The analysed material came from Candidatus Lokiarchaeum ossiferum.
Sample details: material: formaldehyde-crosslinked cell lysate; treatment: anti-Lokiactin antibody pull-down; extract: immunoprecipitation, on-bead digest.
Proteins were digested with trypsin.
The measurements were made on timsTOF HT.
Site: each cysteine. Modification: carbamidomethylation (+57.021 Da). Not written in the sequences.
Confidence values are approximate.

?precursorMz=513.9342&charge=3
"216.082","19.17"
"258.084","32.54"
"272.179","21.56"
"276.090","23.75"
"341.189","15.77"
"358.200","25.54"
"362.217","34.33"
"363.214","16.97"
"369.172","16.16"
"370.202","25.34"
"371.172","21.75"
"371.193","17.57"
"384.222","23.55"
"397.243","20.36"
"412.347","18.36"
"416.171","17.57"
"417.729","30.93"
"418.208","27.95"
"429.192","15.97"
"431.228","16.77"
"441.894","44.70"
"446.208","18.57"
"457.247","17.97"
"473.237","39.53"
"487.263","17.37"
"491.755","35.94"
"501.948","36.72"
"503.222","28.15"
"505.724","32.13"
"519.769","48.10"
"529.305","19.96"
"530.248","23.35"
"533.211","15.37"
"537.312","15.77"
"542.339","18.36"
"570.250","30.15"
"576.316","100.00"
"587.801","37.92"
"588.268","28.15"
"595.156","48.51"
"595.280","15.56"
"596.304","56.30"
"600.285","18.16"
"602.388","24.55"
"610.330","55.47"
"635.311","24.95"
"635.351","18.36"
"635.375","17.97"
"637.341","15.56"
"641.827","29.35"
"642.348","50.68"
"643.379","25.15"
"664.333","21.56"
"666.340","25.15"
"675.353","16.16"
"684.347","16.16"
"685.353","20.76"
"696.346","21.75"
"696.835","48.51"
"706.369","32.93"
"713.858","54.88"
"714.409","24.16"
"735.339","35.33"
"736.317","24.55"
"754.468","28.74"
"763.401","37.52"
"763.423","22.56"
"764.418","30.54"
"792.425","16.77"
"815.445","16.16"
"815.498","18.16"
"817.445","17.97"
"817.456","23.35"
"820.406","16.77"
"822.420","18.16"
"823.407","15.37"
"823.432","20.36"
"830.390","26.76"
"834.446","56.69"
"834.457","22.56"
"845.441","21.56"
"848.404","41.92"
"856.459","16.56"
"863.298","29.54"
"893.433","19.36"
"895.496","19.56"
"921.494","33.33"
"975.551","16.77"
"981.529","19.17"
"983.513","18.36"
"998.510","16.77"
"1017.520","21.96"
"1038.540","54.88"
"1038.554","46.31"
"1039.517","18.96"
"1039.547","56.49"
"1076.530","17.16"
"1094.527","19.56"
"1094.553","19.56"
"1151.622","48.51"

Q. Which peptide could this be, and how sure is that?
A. LGSMLGFASFRPEK
Match confidence: high
Other possibilities: n/a

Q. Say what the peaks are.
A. 371.172: b4-H2O | 417.729: y7²⁺ | 519.769: y9²⁺ | 529.305: y4 | 576.316: y10²⁺ | 641.827: y11²⁺ | 685.353: y12²⁺ | 706.369: b7 | 713.858: y13²⁺ | 763.401: y6 | 834.446: y7 | 981.529: y8 | 1038.540: y9 | 1039.547: y9 13C | 1151.622: y10

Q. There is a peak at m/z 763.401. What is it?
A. m/z 763.401 is labelled y6, which refers to the last 6 residues (SFRPEK), charge 1+.

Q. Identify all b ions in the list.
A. b7.